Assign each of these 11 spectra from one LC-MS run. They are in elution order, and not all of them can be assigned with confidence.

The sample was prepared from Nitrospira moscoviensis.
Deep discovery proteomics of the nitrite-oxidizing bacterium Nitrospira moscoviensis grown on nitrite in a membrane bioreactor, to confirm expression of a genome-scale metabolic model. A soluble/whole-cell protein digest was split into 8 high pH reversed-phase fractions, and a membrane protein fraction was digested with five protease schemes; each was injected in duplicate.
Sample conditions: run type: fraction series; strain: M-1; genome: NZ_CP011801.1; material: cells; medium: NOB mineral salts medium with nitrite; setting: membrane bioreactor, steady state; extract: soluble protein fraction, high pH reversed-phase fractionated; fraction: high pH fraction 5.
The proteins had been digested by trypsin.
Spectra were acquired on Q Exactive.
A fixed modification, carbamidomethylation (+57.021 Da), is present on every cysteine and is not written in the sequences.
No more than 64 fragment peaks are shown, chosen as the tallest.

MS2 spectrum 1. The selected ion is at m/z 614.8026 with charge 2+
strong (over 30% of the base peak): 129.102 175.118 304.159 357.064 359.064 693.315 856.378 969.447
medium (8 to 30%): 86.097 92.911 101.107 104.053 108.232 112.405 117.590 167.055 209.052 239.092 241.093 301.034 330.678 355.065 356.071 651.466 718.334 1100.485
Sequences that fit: {"KMLYPYEER": "99%"}
Mods: none
Observed mass: 1227.591 Da
What each peak is: 86.10 [Imm-L/I], 101.11 [a1], 104.05 [Imm-M], 175.12 [y1], 304.16 [y2], 693.32 [y5], 856.38 [y6]

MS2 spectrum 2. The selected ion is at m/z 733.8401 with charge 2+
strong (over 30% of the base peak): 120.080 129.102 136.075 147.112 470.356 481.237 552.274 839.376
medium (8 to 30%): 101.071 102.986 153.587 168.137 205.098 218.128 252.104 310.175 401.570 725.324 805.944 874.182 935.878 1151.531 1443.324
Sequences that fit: {"FGTGQHTWAGNYK": "90%"}
Mods: none
Observed mass: 1465.666 Da
What each peak is: 101.07 [Imm-Q], 120.08 [Imm-F], 129.10 [y1-18], 136.08 [Imm-Y], 147.11 [y1], 205.10 [b2], 310.18 [y2], 481.24 [y4], 552.27 [y5], 725.32 [precursor-17^2]

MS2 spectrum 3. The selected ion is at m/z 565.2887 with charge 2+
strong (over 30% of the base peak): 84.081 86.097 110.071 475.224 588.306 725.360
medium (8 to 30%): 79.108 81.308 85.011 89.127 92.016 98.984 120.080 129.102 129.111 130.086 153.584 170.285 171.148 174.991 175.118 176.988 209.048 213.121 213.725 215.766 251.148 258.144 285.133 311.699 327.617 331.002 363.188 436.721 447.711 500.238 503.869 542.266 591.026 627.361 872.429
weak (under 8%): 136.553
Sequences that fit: {"SGLFHLGGGER": "99%"}
Mods: none
Observed mass: 1128.563 Da
What each peak is: 86.10 [Imm-L/I], 110.07 [Imm-H], 120.08 [Imm-F], 175.12 [y1], 251.15 [int HL], 258.14 [b3], 285.13 [int FH], 363.19 [y7^2], 436.72 [y8^2], 475.22 [y5], 542.27 [b5], 588.31 [y6], 725.36 [y7], 872.43 [y8]

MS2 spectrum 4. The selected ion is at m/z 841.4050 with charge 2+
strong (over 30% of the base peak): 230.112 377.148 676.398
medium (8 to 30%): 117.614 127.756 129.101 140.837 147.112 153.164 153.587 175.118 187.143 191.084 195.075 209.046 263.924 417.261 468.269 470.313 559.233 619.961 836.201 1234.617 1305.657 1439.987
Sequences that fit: {"TQM[Oxidation]APSSTADPLATFK": "90%"}
Mods: oxidation on M3
Observed mass: 1680.795 Da
What each peak is: 129.10 [y1-18], 147.11 [y1], 230.11 [b2], 377.15 [b3], 559.23 [int PSSTAD], 676.40 [y6], 1234.62 [y12], 1305.66 [y13]

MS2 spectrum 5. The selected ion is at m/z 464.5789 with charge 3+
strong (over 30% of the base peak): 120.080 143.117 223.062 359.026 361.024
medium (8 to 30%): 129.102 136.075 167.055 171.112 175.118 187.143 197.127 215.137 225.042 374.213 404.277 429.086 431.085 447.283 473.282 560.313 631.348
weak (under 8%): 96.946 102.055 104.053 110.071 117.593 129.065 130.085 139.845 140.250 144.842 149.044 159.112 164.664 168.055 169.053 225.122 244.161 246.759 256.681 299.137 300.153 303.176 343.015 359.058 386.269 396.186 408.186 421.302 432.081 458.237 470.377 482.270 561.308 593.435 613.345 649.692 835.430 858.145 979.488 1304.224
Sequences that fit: {"AVEIGSGFASVAQR": "99%"}
Mods: none
Observed mass: 1390.715 Da
What each peak is: 102.06 [Imm-E], 120.08 [Imm-F], 143.12 [a2], 171.11 [b2], 175.12 [y1], 300.15 [b3], 303.18 [y2], 374.21 [y3], 473.28 [y4], 560.31 [y5], 631.35 [y6], 835.43 [y8], 979.49 [y10]

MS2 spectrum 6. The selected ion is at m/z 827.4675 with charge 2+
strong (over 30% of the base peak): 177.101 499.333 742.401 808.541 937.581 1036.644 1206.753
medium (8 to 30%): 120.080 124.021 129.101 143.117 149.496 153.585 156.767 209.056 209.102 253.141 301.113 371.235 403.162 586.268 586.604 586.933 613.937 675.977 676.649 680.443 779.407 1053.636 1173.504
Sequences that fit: {"GFNEGLVEPVLPVRK": "90%"}
Mods: none
Observed mass: 1652.920 Da
What each peak is: 120.08 [Imm-F], 129.10 [y1-18], 177.10 [a2], 301.11 [int NEG], 499.33 [y4], 808.54 [y7], 937.58 [y8], 1036.64 [y9], 1206.75 [y11]

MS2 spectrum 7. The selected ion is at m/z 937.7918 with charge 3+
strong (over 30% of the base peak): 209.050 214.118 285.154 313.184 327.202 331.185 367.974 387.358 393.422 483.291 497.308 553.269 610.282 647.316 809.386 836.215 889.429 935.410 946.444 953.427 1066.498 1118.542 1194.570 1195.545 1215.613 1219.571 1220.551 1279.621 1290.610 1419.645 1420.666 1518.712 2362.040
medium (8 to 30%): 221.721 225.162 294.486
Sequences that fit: {"TLNHGDDISLQVVEATTAHQQYGTGR": "90%"}
Mods: none
Observed mass: 2810.354 Da
What each peak is: 327.20 [int QVV], 553.27 [y5], 610.28 [y11^2], 647.32 [b12^2], 809.39 [y7], 889.43 [b17-17^2], 935.41 [b9-18], 946.44 [y8], 953.43 [b9], 1066.50 [b10], 1118.54 [y10], 1194.57 [b11], 1219.57 [y11], 1290.61 [y12], 1419.65 [y13], 1518.71 [y14]

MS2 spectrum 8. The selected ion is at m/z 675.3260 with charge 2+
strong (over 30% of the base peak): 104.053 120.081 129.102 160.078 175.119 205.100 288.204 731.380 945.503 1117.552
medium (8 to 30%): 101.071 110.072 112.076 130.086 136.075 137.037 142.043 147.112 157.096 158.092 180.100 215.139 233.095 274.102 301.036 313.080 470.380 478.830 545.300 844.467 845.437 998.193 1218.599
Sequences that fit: {"MTGDTLWQEIR": "99%"}
Mods: none
Observed mass: 1348.637 Da
What each peak is: 101.07 [Imm-Q], 104.05 [Imm-M], 158.09 [y1-17], 175.12 [y1], 205.10 [a2], 215.14 [int TL], 233.10 [b2], 274.10 [int TGD], 288.20 [y2], 545.30 [y4], 731.38 [y5], 844.47 [y6], 945.50 [y7], 1117.55 [y9], 1218.60 [y10]

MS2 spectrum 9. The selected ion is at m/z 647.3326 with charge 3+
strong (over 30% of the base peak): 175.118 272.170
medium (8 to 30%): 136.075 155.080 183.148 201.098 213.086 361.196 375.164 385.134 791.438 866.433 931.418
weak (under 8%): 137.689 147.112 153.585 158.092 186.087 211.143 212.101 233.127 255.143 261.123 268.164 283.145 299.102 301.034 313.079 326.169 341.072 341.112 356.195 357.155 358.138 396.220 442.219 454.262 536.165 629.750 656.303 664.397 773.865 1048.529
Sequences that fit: {"NPYFVPDLKPLPGDDPR": "90%"}
Mods: none
Observed mass: 1938.976 Da
What each peak is: 136.08 [Imm-Y], 155.08 [int PG], 158.09 [y1-17], 175.12 [y1], 183.15 [int PL-28], 211.14 [int PL], 212.10 [b2], 213.09 [int PD], 233.13 [int PY-28], 255.14 [y2-17], 261.12 [int PY], 268.16 [int LPG], 272.17 [y2], 326.17 [int PDL], 357.16 [b3-18], 358.14 [b3-17], 375.16 [b3], 385.13 [int PGDD], 454.26 [int PDLK], 656.30 [y6], 664.40 [int PDLKPL], 866.43 [y8]

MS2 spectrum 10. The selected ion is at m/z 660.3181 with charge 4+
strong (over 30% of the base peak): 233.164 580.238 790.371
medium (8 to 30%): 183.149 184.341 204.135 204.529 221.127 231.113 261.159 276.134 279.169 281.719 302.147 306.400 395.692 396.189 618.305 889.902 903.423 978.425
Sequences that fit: {"LFQTELEHYEKLEGMPLSCEGK": "60%"}
Observed mass: 2637.243 Da
What each peak is: 204.14 [y2], 233.16 [a2], 261.16 [b2], 276.13 [int FQ], 395.69 [y7^2], 580.24 [y5], 790.37 [y7], 903.42 [y8-18], 978.43 [y9]

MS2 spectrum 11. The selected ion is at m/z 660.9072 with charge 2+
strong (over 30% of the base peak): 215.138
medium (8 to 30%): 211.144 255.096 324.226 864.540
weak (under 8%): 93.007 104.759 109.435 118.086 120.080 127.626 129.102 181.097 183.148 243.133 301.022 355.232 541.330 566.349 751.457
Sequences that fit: {"AKEIVPLLLEPV": "90%"}
Mods: none
Observed mass: 1319.800 Da
What each peak is: 118.09 [y1], 183.15 [int PL-28], 211.14 [int PL], 215.14 [y2], 243.13 [int EI], 324.23 [int PLL], 541.33 [b5], 566.35 [int PLLLE], 751.46 [b7], 864.54 [b8]